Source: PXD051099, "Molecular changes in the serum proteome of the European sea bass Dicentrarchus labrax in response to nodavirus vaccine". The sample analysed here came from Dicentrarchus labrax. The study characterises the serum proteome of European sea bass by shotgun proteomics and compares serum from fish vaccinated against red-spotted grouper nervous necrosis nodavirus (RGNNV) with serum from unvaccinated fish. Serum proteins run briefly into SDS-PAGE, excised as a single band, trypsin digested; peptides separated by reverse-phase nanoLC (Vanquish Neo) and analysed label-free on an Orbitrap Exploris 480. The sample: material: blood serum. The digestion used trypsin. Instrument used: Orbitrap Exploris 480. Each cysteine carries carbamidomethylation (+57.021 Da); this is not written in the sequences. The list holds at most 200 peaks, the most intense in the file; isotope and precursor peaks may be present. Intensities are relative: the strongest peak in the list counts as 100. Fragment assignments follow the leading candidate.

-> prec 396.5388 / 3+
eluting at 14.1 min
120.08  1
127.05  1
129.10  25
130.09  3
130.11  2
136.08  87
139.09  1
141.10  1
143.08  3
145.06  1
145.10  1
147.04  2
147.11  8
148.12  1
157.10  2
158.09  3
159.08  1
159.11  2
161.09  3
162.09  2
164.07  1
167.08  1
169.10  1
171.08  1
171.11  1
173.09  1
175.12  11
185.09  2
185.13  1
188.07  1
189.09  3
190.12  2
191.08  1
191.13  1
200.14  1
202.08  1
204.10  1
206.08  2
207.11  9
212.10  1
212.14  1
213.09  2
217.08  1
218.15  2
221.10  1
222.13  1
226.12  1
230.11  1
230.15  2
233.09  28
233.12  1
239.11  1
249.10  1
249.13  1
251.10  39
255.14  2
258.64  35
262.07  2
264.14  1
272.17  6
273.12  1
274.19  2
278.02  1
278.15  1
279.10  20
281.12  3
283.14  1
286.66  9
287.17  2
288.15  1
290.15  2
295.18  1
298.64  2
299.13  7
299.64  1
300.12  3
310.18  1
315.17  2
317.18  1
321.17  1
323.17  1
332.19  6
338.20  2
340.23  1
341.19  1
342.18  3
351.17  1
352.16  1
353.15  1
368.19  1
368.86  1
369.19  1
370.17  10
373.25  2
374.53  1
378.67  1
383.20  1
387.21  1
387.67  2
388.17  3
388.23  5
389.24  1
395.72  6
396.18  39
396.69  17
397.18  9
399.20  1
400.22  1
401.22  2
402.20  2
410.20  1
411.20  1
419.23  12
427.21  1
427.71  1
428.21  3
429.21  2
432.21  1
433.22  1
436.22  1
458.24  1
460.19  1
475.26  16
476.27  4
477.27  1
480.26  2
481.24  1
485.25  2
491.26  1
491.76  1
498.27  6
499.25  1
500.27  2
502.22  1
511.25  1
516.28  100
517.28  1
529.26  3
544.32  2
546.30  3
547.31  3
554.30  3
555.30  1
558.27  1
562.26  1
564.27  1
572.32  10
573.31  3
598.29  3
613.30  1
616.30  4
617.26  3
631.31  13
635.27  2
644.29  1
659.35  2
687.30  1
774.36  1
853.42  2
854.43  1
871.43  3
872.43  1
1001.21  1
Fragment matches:
ion	m/z
y1	175.12
y2	274.19
y3	388.23
y4	475.26
y5	572.32
y5 2+	286.66
y6	659.35
y8	871.43
y8 2+	436.22
y9 2+	500.27
b2	189.09
b3	317.18
b5	529.26
b6	616.30
y1-NH3	158.09
y5-H2O	554.30
y5-NH3 2+	278.15
y6-H2O 2+	321.17
y8-H2O	853.42
y8-H2O 2+	427.21
y9-H2O 2+	491.26
y9-NH3 2+	491.76
b2-H2O	171.08
b5-H2O	511.25
b6-H2O	598.29
b6-H2O 2+	299.64
a2	161.09
y5 2+ isotope	287.17
y3 isotope	389.24
y8-H2O 2+ isotope	427.71
y4 isotope	476.27
y4 2nd isotope	477.27
y5-H2O isotope	555.30
y8-H2O isotope	854.43
y8 isotope	872.43
Best candidate: STKPDSPSNVR, very likely, 90%
Elemental formula: C48H82N16O19; Precursor error: +0.3 ppm; Matched intensity: 14%; Bonds covered: 8 of 10; Protein match: Fibronectin (fn1b, A0A8C4NUH6); Position in protein: 994-1004; Taxon: Dicentrarchus labrax; Neutral mass: 1186.595 Da; Order not fixed by the main ion series: S1-T2, P4-D5